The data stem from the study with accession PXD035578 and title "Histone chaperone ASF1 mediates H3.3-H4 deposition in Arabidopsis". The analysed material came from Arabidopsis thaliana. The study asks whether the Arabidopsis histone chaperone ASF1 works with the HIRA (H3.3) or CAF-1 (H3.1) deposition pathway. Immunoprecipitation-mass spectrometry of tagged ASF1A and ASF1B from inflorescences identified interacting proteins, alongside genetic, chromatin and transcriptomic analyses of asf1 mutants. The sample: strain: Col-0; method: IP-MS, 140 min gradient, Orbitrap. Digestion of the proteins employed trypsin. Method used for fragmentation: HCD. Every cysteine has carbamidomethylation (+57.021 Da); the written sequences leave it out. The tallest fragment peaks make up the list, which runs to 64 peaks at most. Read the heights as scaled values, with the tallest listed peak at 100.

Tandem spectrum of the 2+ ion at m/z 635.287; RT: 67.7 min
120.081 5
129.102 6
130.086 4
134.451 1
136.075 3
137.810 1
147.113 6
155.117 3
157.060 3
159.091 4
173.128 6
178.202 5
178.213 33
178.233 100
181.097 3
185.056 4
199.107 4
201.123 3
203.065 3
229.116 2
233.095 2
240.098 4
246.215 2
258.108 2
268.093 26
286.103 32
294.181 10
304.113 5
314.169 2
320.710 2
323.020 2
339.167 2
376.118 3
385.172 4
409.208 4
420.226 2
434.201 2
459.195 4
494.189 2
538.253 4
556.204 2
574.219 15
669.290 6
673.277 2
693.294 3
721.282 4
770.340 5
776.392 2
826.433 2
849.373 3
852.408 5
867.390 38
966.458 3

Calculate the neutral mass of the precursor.
1268.559 Da, where the mass equals 2 times (m/z − 1.00728).

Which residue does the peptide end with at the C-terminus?
Lysine, written K.

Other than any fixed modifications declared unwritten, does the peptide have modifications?
The answer is no.

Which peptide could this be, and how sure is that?
DSTVPTMEDFK - 0.99

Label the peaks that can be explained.
120.08 imm F; 129.10 y1-H2O; 130.09 y1-NH3; 147.11 y1; 185.06 b2-H2O; 203.07 b2; 286.10 b3-H2O; 294.18 y2; 304.11 b3; 376.12 internal-MED; 385.17 b4-H2O; 409.21 y3; 434.20 y7 2+; 538.25 y4; 574.22 internal-PTMED; 669.29 y5; 721.28 internal-PTMEDF; 770.34 y6; 849.37 y7-H2O; 867.39 y7; 966.46 y8

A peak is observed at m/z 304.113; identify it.
Ion: b3. m/z: 304.113. Corresponds to the first 3 residues (DST), charge 1+.

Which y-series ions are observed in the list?
y1, y2, y3, y4, y5, y6, y7 and y8.